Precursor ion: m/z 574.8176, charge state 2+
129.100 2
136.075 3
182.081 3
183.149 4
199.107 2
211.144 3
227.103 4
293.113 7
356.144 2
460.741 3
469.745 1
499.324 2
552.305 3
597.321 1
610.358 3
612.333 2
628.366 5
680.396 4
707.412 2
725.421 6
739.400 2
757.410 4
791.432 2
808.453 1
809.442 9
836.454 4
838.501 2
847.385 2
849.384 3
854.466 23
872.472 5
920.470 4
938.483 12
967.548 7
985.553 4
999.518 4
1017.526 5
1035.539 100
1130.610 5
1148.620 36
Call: LPEEKKIEY (99%)
Modifications: none
Theoretical neutral mass: 1147.6125 Da
Error: +7.1 ppm
Explained intensity: 78%
Protein: Zinc finger C3H1 domain-containing protein (ZFC3H1, O60293)
Position in protein: 770-778
Taxon: Homo sapiens
Measured neutral mass: 1147.621 Da
What each peak is:
129.100 2 (?)
136.075 3 (Y immonium)
182.081 3 (y1)
183.149 4 (a2)
199.107 2 (int PE-CO)
211.144 3 (b2)
227.103 4 (int PE)
293.113 7 (y2-H2O)
356.144 2 (int PEE)
460.741 3 (y7-H2O^2)
469.745 1 (y7^2)
499.324 2 (int EKKI)
552.305 3 (y4)
597.321 1 (b5)
610.358 3 (?)
612.333 2 (int PEEKK)
628.366 5 (?)
680.396 4 (y5)
707.412 2 (b6-H2O)
725.421 6 (b6)
739.400 2 (?)
757.410 4 (?)
791.432 2 (y6-H2O)
808.453 1 (?)
809.442 9 (y6)
836.454 4 (?)
838.501 2 (b7)
847.385 2 (?)
849.384 3 (?)
854.466 23 (?)
872.472 5 (?)
920.470 4 (y7-H2O)
938.483 12 (y7)
967.548 7 (b8)
985.553 4 (?)
999.518 4 (?)
1017.526 5 (y8-H2O)
1035.539 100 (y8)
1130.610 5 (?)
1148.620 36 (precursor)

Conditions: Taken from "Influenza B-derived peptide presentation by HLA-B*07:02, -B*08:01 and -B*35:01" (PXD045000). The sample was sourced from Homo sapiens. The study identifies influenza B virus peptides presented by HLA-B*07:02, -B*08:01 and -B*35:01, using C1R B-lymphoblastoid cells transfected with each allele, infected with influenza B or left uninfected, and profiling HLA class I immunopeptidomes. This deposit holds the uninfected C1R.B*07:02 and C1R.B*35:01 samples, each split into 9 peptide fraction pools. Cryomilled cell lysis, HLA-I immunoaffinity purification with W6/32, acid elution, RP-HPLC fractionation pooled into 9 pools, iRT peptides spiked; DDA LC-MS/MS on Q Exactive Plus. Sample details: strain: C1R.B*35:01; material: B-lymphoblastoid cells; genotype: transfected with HLA-B*35:01; treatment: uninfected; extract: HLA class I peptides immunopurified with W6/32 antibody; fraction: pool 3. Keep in mind that nobody digested this sample with a protease before measuring it.